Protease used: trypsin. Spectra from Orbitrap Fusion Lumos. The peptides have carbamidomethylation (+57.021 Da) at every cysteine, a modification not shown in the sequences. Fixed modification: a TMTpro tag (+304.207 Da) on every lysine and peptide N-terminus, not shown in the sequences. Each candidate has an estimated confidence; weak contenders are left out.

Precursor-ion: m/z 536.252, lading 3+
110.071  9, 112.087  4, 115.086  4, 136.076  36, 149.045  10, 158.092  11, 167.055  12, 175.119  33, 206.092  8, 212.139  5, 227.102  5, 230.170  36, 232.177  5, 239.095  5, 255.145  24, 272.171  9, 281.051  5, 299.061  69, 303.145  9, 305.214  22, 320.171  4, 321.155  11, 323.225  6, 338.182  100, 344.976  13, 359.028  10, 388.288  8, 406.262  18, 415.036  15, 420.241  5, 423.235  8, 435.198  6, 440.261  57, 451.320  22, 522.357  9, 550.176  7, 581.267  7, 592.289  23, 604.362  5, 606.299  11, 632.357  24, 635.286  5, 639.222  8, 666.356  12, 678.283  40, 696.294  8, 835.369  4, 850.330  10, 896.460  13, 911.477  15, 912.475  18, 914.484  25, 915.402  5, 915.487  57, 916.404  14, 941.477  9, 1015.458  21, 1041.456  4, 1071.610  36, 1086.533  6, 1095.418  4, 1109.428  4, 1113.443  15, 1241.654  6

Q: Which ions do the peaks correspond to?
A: 175.119 -> y(1), 338.182 -> y(2), 581.267 -> y(4), 696.294 -> y(5), 1015.458 -> y(7), 420.241 -> b(1), 592.289 -> b(3), 635.286 -> b(8)^2+, 158.092 -> y(1)-17, 320.171 -> y(2)-18, 321.155 -> y(2)-17, 435.198 -> y(3)-18, 678.283 -> y(5)-18, 835.369 -> y(6)-17, 112.087 -> R-17 immonium, 136.076 -> Y immonium, 305.214 -> tag ion

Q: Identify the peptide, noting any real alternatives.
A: DGDYRDQDYR (99%)

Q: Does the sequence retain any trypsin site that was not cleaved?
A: 1, located after R5.